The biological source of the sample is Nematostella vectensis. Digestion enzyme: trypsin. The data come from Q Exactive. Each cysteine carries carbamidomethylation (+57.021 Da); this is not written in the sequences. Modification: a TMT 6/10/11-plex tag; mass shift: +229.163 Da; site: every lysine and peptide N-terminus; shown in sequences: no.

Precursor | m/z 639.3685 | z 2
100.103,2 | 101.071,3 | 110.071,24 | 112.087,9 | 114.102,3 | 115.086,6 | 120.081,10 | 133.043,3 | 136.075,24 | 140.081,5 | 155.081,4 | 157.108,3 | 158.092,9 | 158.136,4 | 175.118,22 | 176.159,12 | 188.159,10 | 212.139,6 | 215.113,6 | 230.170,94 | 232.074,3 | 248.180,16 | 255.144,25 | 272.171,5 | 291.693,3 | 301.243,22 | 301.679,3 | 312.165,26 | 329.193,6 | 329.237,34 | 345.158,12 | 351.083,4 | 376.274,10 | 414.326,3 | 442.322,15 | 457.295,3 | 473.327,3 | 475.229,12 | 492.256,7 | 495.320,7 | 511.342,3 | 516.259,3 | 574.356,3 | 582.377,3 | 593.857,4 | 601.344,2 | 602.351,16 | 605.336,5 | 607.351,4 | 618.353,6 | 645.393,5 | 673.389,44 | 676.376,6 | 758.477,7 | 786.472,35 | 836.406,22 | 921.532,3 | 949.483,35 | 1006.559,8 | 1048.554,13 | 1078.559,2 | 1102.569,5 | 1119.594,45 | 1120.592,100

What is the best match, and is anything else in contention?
{"VICAIYGPR": "99%"}

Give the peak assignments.
230.17: cleaved tag | 673.39: b4 | 949.48: y8 | 786.47: b5 | 329.24: b1 | 312.17: y3-NH3 | 255.14: y2-NH3 | 136.08: imm(Y) | 301.24: a1 | 175.12: y1 | 836.41: y7 | 602.35: b3 | 442.32: b2 | 475.23: y4-NH3 | 345.16: int. ICA | 158.09: y1-NH3 | 112.09: imm(R-NH3) | 1006.56: b7 | 758.48: a5 | 492.26: y4 | 676.38: y6 | 329.19: y3 | 605.34: y5 | 272.17: y2 | 645.39: a4 | 155.08: int. GP | 133.04: imm(C(cam)) | 414.33: a2 | 574.36: a3 | 157.11: y1-H2O | 232.07: int. CA